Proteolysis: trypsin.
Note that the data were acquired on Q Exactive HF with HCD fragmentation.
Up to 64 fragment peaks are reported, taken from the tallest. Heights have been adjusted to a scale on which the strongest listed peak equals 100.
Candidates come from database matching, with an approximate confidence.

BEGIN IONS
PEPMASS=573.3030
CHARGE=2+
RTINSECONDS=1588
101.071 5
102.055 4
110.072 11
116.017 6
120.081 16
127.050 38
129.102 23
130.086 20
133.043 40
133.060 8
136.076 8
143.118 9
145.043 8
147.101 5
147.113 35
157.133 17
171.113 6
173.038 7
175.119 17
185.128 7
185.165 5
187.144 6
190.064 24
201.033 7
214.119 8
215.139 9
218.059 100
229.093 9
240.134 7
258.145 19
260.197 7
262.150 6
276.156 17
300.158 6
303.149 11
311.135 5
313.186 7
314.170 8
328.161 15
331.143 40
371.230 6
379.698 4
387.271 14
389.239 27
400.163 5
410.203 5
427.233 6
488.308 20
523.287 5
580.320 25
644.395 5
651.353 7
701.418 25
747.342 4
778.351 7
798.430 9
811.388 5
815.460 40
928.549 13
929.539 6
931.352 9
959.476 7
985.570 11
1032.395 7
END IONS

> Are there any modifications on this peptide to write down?
Yep: carbamidomethylation on C1.

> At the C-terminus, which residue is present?
The residue is lysine (K).

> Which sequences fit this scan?
C(cam)GLNGGVVLEK
Chance of being right: 99%

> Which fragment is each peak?
102.055 → immonium E
129.102 → y1-18
130.086 → y1-17
133.043 → a1
143.118 → int(GL-28)
147.113 → y1
171.113 → int(GL)
190.064 → a2
214.119 → int(GGV)
218.059 → b2
229.093 → int(NGG)
258.145 → y2-18
276.156 → y2
303.149 → a3
313.186 → int(GGVV)
328.161 → int(NGGV)
331.143 → b3
371.230 → y3-18
389.239 → y3
488.308 → y4
644.395 → y6
701.418 → y7
798.430 → y8-17
815.460 → y8
928.549 → y9
985.570 → y10

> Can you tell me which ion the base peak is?
That's b2 at m/z 218.059, in other words the first 2 residues (CG), charge 1+.

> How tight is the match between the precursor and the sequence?
Theoretical m/z 573.3028; mass error +0.4 ppm.